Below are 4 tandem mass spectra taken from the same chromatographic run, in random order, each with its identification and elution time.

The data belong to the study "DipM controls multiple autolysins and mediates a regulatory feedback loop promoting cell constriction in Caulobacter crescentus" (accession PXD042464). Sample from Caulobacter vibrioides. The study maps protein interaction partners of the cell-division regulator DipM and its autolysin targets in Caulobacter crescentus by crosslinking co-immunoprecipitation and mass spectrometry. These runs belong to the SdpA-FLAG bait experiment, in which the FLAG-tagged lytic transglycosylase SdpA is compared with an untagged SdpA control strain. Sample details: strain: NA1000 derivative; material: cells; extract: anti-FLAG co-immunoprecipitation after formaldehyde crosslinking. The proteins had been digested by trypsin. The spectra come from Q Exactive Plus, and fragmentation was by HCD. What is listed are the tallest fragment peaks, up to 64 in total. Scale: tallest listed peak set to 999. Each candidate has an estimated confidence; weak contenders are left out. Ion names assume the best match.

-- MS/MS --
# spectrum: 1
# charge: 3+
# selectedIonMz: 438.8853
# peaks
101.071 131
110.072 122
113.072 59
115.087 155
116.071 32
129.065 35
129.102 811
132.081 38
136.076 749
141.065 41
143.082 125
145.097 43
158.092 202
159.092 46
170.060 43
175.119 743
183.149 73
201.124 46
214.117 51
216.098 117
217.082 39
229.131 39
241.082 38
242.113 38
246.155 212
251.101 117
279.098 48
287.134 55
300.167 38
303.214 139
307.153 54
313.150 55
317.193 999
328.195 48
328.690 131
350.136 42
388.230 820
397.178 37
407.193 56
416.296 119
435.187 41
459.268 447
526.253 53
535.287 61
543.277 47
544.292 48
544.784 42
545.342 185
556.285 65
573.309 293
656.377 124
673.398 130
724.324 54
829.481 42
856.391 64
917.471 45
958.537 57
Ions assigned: 115.087 internal AA-CO, 136.076 imm(Y), 143.082 internal AA, 158.092 y1-NH3, 175.119 y1, 214.117 internal AAA, 216.098 internal TN, 229.131 y2-NH3, 246.155 y2, 251.101 internal DY-CO, 279.098 internal DY, 287.134 internal ATN, 300.167 y3-NH3, 317.193 y3, 350.136 internal DYA, 388.230 y4, 407.193 b3, 459.268 y5, 556.285 y6-NH3, 573.309 y6, 724.324 b6-H2O, 856.391 b7
Best match: YKDYATNAAAAR
Confidence: good
Elution time: 12.2 minutes

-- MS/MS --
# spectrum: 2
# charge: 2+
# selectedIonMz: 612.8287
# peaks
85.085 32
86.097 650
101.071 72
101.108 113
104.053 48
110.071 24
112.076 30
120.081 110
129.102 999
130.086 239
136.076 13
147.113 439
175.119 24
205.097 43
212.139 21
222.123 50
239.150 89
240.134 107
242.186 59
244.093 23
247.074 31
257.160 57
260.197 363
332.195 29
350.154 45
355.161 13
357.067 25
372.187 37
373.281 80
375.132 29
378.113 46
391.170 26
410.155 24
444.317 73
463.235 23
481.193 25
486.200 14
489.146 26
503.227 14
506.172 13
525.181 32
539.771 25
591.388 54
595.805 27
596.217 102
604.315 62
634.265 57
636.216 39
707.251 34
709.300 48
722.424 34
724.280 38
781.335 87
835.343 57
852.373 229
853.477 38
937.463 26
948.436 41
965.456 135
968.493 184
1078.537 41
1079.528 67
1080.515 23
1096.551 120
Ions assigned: 86.097 imm(L/I), 101.071 imm(Q), 101.108 a1, 104.053 imm(M), 120.081 imm(F), 129.102 y1-H2O, 130.086 y1-NH3, 147.113 y1, 239.150 b2-H2O, 240.134 b2-NH3, 242.186 y2-H2O, 244.093 internal QD, 247.074 internal DM, 257.160 b2, 260.197 y2, 332.195 internal FAI, 350.154 internal MFA, 355.161 b3-NH3, 372.187 b3, 373.281 y3, 375.132 internal QDM, 378.113 internal DMM, 391.170 b6²⁺, 410.155 internal MMF, 444.317 y4, 463.235 internal MFAI, 481.193 internal MMFA, 486.200 b4-NH3, 503.227 b4, 506.172 internal QDMM, 525.181 internal DMMF, 539.771 b9²⁺, 591.388 y5, 604.315 p-NH3²⁺, 634.265 b5, 722.424 y6, 781.335 b6, 835.343 b7-NH3, 852.373 b7, 937.463 a8, 948.436 b8-NH3, 965.456 b8, 968.493 y8, 1078.537 b9, 1079.528 y9-NH3, 1096.551 y9
Best match: KQDMMFAILK
Confidence: firm
Elution time: 44.9 minutes

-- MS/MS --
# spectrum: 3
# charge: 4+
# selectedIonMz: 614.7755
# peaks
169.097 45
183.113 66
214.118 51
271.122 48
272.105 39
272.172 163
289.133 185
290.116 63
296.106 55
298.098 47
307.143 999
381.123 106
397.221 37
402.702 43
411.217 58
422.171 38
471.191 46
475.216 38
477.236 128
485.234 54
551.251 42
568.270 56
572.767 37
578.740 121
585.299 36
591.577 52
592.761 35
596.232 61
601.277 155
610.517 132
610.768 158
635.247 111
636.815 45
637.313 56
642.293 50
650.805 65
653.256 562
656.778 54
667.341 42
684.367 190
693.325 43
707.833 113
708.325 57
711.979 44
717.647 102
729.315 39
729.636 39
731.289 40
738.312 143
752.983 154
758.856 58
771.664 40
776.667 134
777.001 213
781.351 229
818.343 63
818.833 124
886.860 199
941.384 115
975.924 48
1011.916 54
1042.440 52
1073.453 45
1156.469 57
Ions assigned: 183.113 b2-NH3, 214.118 internal NV, 289.133 y2-H2O, 290.116 y2-NH3, 298.098 internal HC(cam), 307.143 y2, 381.123 internal C(cam)YG, 402.702 b8-NH3²⁺, 411.217 b8²⁺, 422.171 y3, 471.191 y8²⁺, 568.270 b6-NH3, 572.767 b10²⁺, 578.740 y10²⁺, 585.299 b6, 591.577 y15³⁺, 592.761 b11-NH3²⁺, 596.232 y5, 601.277 b11²⁺, 610.517 p-NH3⁴⁺, 610.768 p-NH3⁴⁺ iso1, 635.247 y6-H2O, 642.293 b12-NH3²⁺, 650.805 b12²⁺, 653.256 y6, 656.778 y12²⁺, 667.341 b7-NH3, 684.367 b7, 707.833 b13²⁺, 729.315 y19³⁺, 738.312 y13²⁺, 752.983 y20³⁺, 776.667 y21³⁺, 777.001 y21³⁺ iso1, 781.351 y7, 818.343 y14²⁺, 886.860 y15²⁺, 941.384 y8, 1042.440 y9, 1156.469 y10
Best match: KAAAENVHC(cam)YGVNTC(cam)KGSSDC(cam)K
Confidence: firm
Elution time: 11.3 minutes

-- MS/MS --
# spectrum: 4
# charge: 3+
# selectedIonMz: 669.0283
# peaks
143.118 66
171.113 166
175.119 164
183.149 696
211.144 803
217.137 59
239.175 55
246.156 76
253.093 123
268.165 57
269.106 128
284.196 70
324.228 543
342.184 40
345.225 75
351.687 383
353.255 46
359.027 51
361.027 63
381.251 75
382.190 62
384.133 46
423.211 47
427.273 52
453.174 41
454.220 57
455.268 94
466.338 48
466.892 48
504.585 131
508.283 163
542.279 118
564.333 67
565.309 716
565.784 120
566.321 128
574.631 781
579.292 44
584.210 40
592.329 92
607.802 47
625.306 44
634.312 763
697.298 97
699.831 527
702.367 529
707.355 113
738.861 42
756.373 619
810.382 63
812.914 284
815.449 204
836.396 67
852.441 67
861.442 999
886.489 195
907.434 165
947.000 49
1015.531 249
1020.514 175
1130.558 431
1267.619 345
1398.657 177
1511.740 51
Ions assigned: 143.118 a2, 171.113 b2, 175.119 y1, 183.149 internal IP-CO, 211.144 internal IP, 246.156 y2, 253.093 internal HD, 268.165 internal GIP, 269.106 internal MH, 284.196 b3, 324.228 internal IPL, 345.225 y3, 351.687 y6²⁺, 353.255 a4, 381.251 b4, 382.190 internal LMH, 384.133 internal MHD, 453.174 internal HDEA, 455.268 internal PLLM, 508.283 y4, 565.309 y5, 565.784 y10²⁺, 574.631 y15³⁺, 592.329 internal PLLMH, 625.306 y11-H2O²⁺, 634.312 y11²⁺, 699.831 y12²⁺, 702.367 y6, 707.355 internal PLLMHD, 756.373 y13²⁺, 812.914 y14²⁺, 815.449 y7, 852.441 y15-H2O²⁺, 861.442 y15²⁺, 886.489 y8, 1015.531 y9, 1130.558 y10, 1267.619 y11, 1398.657 y12, 1511.740 y13
Best match: LGIPLLMHDEALHGYVAR
Confidence: firm
Elution time: 52.2 minutes